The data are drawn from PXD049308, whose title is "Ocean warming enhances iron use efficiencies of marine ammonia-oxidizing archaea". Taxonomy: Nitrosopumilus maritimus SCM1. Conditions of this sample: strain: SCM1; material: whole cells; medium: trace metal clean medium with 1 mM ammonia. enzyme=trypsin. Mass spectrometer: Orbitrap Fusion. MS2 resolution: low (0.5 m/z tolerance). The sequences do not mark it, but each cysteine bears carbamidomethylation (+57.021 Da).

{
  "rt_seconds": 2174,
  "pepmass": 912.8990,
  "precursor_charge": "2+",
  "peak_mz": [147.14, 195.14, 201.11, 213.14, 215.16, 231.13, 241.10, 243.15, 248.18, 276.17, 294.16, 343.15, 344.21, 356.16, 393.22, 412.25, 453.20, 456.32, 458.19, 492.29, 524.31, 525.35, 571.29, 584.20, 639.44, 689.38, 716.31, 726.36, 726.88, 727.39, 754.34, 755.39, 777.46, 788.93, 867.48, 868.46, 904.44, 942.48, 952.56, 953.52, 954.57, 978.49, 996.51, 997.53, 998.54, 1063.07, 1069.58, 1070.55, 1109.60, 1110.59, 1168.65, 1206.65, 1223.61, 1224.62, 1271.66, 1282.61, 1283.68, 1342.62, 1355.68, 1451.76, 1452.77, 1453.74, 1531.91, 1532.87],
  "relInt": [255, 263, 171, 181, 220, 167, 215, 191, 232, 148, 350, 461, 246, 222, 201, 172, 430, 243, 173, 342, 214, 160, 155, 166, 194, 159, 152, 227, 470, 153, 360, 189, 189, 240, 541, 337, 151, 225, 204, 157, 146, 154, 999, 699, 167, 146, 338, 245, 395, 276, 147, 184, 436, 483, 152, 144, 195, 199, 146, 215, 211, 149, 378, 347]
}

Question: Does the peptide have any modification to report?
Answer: No, nothing to report.

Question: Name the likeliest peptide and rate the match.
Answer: EEDPMNIEIDDFETK (99%)

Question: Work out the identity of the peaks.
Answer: 147.14 [y1] | 231.13 [a2 or y2-NH3] | 241.10 [b2-H2O] | 248.18 [y2] | 356.16 [b3-H2O] | 453.20 [b4-H2O] | 524.31 [y4] | 584.20 [b5-H2O] | 639.44 [y5] | 716.31 [b6] | 726.36 [y12^2] | 754.34 [y6] | 755.39 [y6+i] | 867.48 [y7] | 868.46 [y7+i] | 978.49 [y8-H2O] | 996.51 [y8] | 997.53 [y8+i] | 1109.60 [y9] | 1110.59 [y9+i] | 1206.65 [y10-NH3] | 1223.61 [y10] | 1451.76 [y12] | 1452.77 [y12+i]